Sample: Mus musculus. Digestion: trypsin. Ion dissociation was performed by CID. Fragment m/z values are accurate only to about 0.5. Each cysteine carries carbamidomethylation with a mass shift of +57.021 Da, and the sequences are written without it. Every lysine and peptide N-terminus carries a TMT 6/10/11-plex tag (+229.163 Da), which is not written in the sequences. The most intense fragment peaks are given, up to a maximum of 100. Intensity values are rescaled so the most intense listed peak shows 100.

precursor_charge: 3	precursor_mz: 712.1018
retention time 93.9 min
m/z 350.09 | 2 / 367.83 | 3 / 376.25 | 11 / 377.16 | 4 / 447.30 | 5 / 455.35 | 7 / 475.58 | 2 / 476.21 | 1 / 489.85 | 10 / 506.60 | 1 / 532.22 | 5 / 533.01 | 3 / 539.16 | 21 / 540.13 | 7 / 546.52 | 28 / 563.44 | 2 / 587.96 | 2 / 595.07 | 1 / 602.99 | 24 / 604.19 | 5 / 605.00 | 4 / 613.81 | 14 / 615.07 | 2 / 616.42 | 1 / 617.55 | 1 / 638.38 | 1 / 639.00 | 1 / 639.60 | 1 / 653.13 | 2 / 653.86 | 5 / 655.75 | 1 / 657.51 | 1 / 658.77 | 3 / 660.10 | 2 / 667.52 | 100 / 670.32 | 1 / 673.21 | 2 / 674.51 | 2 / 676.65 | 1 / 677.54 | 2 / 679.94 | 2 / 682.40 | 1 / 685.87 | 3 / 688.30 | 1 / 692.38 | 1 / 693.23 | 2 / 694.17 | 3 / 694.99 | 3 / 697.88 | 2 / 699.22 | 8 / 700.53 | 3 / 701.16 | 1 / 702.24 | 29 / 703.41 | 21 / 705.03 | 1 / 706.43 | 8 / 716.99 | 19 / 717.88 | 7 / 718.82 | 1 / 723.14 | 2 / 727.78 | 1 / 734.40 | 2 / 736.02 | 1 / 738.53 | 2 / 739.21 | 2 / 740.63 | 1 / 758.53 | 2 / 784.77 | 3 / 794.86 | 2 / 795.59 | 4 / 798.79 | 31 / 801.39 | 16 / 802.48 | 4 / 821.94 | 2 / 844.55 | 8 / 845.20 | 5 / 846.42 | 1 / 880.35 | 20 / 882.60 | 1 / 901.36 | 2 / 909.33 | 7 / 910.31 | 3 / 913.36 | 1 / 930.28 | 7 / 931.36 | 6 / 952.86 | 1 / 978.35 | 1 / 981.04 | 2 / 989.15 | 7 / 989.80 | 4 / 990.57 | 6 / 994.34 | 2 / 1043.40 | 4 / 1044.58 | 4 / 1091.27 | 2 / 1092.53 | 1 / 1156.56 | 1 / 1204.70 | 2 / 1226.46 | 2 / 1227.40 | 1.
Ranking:
* KFPFILEVYYK (99%)
Elemental formula: C99[13C]12H167N16[15N]3O22 | Precursor error: -0.5 ppm | Matched intensity: 57% | Bonds covered: 7 of 10 | Taxon: Mus musculus | Observed mass: 2133.284 Da | Residues the ladder does not order: K1-F4
Interpreted peaks: 376.25 y1+, 377.16 y1+ 13C, 489.85 b4++, 539.16 y2+, 540.13 y2+ 13C, 546.52 b5++, 602.99 b6++, 667.52 b7++, 702.24 y3+, 716.99 b8++, 798.79 b9++, 801.39 y4+, 802.48 y4+ 13C, 880.35 b10++, 930.28 y5+, 1043.40 y6+